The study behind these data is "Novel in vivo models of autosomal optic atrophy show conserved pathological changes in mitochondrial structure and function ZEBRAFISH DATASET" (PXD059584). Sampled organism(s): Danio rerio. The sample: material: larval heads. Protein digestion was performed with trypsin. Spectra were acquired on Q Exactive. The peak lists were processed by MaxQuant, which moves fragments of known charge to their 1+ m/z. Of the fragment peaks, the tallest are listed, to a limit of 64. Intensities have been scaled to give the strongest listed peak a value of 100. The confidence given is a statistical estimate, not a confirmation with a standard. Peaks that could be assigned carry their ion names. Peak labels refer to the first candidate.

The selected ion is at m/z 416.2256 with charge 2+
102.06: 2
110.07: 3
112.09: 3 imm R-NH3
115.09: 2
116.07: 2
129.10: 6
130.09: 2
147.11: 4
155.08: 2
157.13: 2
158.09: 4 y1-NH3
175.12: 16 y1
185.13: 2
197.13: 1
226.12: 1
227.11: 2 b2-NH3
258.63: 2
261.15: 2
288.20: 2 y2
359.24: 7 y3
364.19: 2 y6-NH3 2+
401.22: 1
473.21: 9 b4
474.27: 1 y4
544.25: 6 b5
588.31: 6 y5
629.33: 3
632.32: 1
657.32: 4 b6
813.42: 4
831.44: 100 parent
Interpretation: SRNDALR
Posterior probability: 0.98
Mods: none
Calculated monoisotopic mass: 830.4359 Da
Explained intensity: 78%
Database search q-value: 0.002
Observed mass: 830.437 Da